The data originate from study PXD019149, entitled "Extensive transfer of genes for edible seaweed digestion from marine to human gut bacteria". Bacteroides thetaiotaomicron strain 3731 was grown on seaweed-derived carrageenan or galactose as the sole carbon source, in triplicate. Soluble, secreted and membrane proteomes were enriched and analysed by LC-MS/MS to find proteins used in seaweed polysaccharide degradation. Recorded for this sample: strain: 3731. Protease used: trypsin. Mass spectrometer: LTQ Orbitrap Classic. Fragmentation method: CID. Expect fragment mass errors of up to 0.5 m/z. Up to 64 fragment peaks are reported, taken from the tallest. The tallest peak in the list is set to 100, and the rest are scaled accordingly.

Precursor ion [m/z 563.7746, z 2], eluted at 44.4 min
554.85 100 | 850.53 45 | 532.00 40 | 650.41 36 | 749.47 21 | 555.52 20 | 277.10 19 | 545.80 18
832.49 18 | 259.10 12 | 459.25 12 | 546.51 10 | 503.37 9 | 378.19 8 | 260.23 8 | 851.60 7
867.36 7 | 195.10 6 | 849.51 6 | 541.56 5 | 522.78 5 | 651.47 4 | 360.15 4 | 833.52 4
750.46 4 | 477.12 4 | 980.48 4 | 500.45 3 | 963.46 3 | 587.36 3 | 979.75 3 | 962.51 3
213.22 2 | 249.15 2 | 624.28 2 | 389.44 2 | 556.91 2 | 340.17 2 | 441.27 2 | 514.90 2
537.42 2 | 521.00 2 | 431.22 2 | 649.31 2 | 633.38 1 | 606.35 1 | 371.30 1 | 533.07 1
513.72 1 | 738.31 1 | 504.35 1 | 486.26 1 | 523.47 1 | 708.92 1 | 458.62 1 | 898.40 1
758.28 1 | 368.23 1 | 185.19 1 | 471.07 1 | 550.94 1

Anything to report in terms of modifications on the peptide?
Yes. Present: oxidation on M1.

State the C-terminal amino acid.
K (lysine).

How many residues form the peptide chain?
It has 9 residues.

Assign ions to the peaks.
260.23 → y2 +IK
389.44 → y3 +E
503.37 → y4 +N
650.41 → y5 +F
749.47 → y6 +V
850.53 → y7 +T
277.10 → b2 +M(ox)E
378.19 → b3 +T
477.12 → b4 +V
624.28 → b5 +F
867.36 → b7 +NE
980.48 → b8 +I
832.49 → y7-H2O
259.10 → b2-H2O
360.15 → b3-H2O
459.25 → b4-H2O
849.51 → b7-H2O
963.46 → b8-NH3
249.15 → a2
554.85 → parent-H2O^2+
504.35 → y4 13C
651.47 → y5 13C
750.46 → y6 13C
851.60 → y7 13C

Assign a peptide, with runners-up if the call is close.
1) M(ox)ETVFNEIK	99%

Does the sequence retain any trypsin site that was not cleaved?
No, none.

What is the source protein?
DUF308 domain-containing protein (KHY35_16980, A0A943HST1), residues 1 to 9 (other genes whose proteins hold it: 3).